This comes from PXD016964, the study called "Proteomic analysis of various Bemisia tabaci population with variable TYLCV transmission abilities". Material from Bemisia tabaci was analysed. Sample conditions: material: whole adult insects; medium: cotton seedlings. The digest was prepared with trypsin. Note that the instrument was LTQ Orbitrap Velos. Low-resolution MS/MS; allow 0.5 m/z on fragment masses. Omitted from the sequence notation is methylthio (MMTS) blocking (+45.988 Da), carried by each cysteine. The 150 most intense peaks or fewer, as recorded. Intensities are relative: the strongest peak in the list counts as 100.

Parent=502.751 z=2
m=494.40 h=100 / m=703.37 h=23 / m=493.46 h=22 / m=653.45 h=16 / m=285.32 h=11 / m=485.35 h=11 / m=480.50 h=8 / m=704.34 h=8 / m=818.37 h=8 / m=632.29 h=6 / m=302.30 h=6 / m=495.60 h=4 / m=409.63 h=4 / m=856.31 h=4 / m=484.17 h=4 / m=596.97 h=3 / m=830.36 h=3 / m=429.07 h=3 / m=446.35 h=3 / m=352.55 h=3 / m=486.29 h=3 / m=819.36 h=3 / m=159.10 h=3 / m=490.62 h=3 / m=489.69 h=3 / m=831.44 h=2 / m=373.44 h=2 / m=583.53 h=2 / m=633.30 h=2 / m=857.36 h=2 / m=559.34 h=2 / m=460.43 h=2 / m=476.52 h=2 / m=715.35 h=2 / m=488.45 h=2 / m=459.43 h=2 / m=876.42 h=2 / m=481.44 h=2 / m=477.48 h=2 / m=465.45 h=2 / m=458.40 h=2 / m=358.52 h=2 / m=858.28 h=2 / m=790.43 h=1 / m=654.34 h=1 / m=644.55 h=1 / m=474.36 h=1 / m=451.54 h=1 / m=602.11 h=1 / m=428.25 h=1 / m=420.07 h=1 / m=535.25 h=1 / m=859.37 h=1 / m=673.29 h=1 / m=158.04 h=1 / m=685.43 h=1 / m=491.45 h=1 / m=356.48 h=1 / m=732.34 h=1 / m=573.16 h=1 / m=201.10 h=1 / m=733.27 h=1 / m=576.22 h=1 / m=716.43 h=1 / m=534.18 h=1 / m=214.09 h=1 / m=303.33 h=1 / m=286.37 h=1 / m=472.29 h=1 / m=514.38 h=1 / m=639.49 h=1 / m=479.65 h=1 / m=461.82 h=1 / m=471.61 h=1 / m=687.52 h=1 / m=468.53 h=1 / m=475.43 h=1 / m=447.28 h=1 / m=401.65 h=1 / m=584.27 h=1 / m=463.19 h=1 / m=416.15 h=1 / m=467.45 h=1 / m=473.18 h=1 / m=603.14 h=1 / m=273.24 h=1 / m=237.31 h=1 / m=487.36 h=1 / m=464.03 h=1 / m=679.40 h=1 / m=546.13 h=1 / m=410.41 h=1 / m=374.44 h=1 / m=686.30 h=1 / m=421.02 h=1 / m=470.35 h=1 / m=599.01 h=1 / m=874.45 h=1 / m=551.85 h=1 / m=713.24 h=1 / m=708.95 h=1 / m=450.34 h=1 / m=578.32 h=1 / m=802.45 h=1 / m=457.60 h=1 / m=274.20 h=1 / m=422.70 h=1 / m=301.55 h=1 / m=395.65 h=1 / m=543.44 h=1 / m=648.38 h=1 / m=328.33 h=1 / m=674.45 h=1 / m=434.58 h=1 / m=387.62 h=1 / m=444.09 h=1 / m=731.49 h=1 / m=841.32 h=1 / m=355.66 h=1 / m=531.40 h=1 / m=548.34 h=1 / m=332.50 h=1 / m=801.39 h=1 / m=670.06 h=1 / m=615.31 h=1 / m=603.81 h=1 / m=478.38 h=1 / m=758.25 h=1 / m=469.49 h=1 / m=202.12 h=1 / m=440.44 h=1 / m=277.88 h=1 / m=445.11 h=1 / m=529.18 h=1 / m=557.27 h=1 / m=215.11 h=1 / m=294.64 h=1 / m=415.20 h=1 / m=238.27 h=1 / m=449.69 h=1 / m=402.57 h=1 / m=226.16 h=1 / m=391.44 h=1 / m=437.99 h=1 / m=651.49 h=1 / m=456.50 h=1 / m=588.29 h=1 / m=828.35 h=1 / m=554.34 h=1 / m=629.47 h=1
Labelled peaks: 446.35 -> y4, 632.29 -> y5 +W, 703.37 -> y6 +A, 818.37 -> y7 +D, 409.63 -> y7++, 830.36 -> a7, 493.46 -> precursor-H2O++, 447.28 -> y4 M+1, 633.30 -> y5 M+1, 704.34 -> y6 M+1, 819.36 -> y7 M+1
Best hit: WDAWNGKK
Conf.: confident, 99%
Other possibilities: n/a
Formula: C47H65N13O12; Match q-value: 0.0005; Protein match: ACB domain-containing protein (BEMITA_LOCUS8972, A0A9P0F6P4); Location: 57-64; Species: Bemisia tabaci; Measured neutral mass: 1003.487 Da